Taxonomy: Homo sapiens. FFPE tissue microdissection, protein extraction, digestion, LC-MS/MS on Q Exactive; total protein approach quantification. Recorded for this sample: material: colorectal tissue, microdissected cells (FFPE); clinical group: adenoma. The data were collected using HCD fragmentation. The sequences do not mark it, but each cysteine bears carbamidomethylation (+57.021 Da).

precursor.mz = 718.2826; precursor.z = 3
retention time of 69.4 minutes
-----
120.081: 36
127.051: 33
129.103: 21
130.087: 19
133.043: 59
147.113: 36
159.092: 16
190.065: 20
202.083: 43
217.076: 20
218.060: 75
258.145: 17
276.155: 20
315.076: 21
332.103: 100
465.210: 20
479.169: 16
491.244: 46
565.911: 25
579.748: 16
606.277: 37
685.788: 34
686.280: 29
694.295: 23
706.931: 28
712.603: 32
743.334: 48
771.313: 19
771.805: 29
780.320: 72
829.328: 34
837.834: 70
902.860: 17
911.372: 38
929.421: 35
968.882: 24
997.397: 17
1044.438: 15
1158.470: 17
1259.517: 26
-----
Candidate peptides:
1. CGNFDGDQTNDWHDSQEK, probability 99%
Theoretical neutral mass: 2151.8188 Da | Matched intensity: 83% | Cleavages seen: 14 of 17 | Taxon: Homo sapiens | Measured neutral mass: 2151.826 Da
Labelled peaks: 120.08 (F immonium) | 129.10 (y1-H2O) | 130.09 (y1-NH3) | 133.04 (a1) | 147.11 (y1) | 159.09 (W immonium) | 190.07 (a2) | 218.06 (b2) | 258.15 (y2-H2O) | 276.16 (y2) | 315.08 (b3-NH3) | 332.10 (b3) | 465.21 (y7++) | 479.17 (b4) | 491.24 (y4) | 579.75 (y9++) | 606.28 (y5) | 685.79 (y11-NH3++) | 694.30 (y11++) | 712.60 (precursor-NH3+++) | 743.33 (y6) | 771.31 (y13-H2O++) | 771.81 (y13-NH3++) | 780.32 (y13++) | 829.33 (y14-NH3++) | 837.83 (y14++) | 902.86 (y15-NH3++) | 911.37 (y15++) | 929.42 (y7) | 1044.44 (y8) | 1158.47 (y9) | 1259.52 (y10)